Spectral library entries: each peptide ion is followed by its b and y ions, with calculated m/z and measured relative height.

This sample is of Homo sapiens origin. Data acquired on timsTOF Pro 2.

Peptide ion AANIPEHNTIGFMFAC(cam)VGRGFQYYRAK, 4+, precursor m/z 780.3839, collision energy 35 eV
  559.783	0.741 [b_11++]
  594.817	0.660 [y_9++]
  672.862	0.681 [y_11++]
  700.378	0.567 [y_5]
  733.363	0.438 [b_7]
  752.878	0.751 [y_12++]
  772.372	0.530 [b_14++]
  788.396	1.000 [y_13++]
  847.406	0.465 [b_8]
  861.930	0.427 [y_14++]
  927.451	0.681 [y_15++]
  948.453	0.195 [b_9]
  1029.495	0.357 [y_17++]
  1032.526	0.270 [y_8]
  1086.037	0.600 [y_18++]
  1118.559	0.335 [b_11]
  1265.627	0.222 [b_12]

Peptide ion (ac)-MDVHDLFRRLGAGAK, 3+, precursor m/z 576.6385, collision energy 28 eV
  289.085	0.659 [b_2]
  388.154	1.000 [b_3]
  525.213	0.589 [b_4]
  544.838	0.876 [y_10++]
  606.801	0.961 [b_9++]
  640.240	0.512 [b_5]
  670.881	0.419 [y_12++]
  720.415	0.915 [y_13++]
  755.883	0.721 [b_13++]
  777.929	0.736 [y_14++]
  791.401	0.830 [b_14++]

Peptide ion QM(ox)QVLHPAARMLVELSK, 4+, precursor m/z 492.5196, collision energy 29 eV
  234.145	0.858 [y_2]
  276.101	0.560 [b_2]
  347.229	0.759 [y_3]
  377.189	0.560 [b_6++]
  404.160	0.646 [b_3]
  476.271	0.482 [y_4]
  559.324	0.674 [y_10++]
  575.340	0.064 [y_5]
  607.850	0.794 [y_11++]
  676.379	0.674 [y_12++]
  688.424	1.000 [y_6]
  696.866	0.759 [b_12++]
  732.921	0.390 [y_13++]
  782.456	0.206 [y_14++]
  846.485	0.511 [y_15++]
  867.463	0.248 [b_15++]
  1117.640	0.326 [y_10]
  1214.693	0.340 [y_11]

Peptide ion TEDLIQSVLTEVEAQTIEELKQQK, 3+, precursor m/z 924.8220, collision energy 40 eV
  231.098	0.555 [b_2]
  346.124	1.000 [b_3]
  403.230	0.180 [y_3]
  459.209	0.495 [b_4]
  572.293	0.600 [b_5]
  622.846	0.575 [y_10++]
  644.409	0.535 [y_5]
  700.351	0.395 [b_6]
  772.420	0.280 [y_13++]
  773.452	0.435 [y_6]
  787.383	0.260 [b_7]
  886.452	0.385 [b_8]
  887.465	0.410 [y_15++]
  944.007	0.995 [y_16++]
  993.541	0.445 [y_17++]
  999.536	0.615 [b_9]
  1037.057	0.355 [y_18++]
  1100.583	0.160 [b_10]
  1101.087	0.855 [y_19++]
  1116.626	0.505 [y_9]
  1157.629	0.380 [y_20++]
  1214.171	0.400 [y_21++]
  1244.684	0.420 [y_10]
  1271.684	0.510 [y_22++]
  1315.722	0.050 [y_11]
  1328.694	0.140 [b_12]
  1543.833	0.060 [y_13]
  1672.875	0.225 [y_14]

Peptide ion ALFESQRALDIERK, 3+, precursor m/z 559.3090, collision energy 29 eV
  303.214	0.124 [y_2]
  332.197	0.088 [b_3]
  432.257	0.102 [y_3]
  545.341	0.119 [y_4]
  564.828	0.189 [y_9++]
  608.344	0.262 [y_10++]
  660.367	0.090 [y_5]
  672.865	0.234 [y_11++]
  746.399	1.000 [y_12++]
  773.452	0.090 [y_6]
  844.489	0.110 [y_7]
  1131.579	0.062 [b_10]

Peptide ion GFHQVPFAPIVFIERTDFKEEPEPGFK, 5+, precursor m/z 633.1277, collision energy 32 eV
  224.631	0.943 [y_4++]
  294.181	0.506 [y_2]
  333.672	0.854 [b_6++]
  342.156	0.374 [b_3]
  407.206	0.570 [b_7++]
  442.724	0.291 [b_8++]
  448.255	0.639 [y_4]
  470.215	0.994 [b_4]
  491.251	0.633 [b_9++]
  530.769	0.741 [y_9++]
  569.283	0.557 [b_5]
  577.298	1.000 [y_5]
  604.303	0.874 [y_10++]
  666.336	0.335 [b_6]
  674.351	0.912 [y_6]
  813.404	0.646 [b_7]
  854.912	0.551 [y_14++]
  884.441	0.652 [b_8]
  911.455	0.500 [y_15++]
  920.499	0.127 [b_16++]
  932.436	0.354 [y_8]
  984.989	0.601 [y_16++]
  1034.523	0.797 [y_17++]
  1060.531	0.361 [y_9]
  1139.591	0.348 [y_19++]
  1193.647	0.424 [b_11]

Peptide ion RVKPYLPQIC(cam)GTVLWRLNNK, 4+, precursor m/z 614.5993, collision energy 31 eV
  241.166	0.323 [b_4++]
  256.177	0.266 [b_2]
  322.696	0.081 [y_5++]
  375.199	0.261 [y_3]
  379.240	0.458 [b_6++]
  384.272	0.197 [b_3]
  427.766	0.330 [b_7++]
  472.277	0.219 [y_7++]
  481.325	0.224 [b_4]
  488.283	0.286 [y_4]
  491.795	0.310 [b_8++]
  521.811	0.049 [y_8++]
  548.337	0.396 [b_9++]
  572.335	0.052 [y_9++]
  600.846	0.313 [y_10++]
  628.353	0.271 [b_10++]
  644.384	0.239 [y_5]
  644.388	0.574 [b_5]
  656.863	0.337 [b_11++]
  680.861	0.549 [y_11++]
  707.387	0.202 [b_12++]
  737.403	0.535 [y_12++]
  756.921	0.081 [b_13++]
  757.472	0.712 [b_6]
  801.433	0.241 [y_13++]
  830.463	0.121 [y_6]
  849.959	1.000 [y_14++]
  906.501	0.175 [y_15++]
  906.503	0.360 [b_15++]
  943.547	0.256 [y_7]
  982.583	0.224 [b_8]
  1042.616	0.160 [y_8]
  1200.685	0.089 [y_10]
  1312.719	0.116 [b_11]
  1360.715	0.150 [y_11]
  1473.799	0.103 [y_12]

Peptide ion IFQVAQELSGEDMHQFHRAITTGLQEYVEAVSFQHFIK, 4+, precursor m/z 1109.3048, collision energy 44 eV
  389.218	0.667 [b_3]
  544.324	0.301 [y_4]
  603.319	1.000 [y_10++]
  1073.563	0.216 [b_10]
  1076.589	0.346 [y_9]
  1105.578	0.575 [y_19++]
  1205.631	0.242 [y_10]
  1304.700	0.510 [y_11]
  1585.732	0.274 [b_14]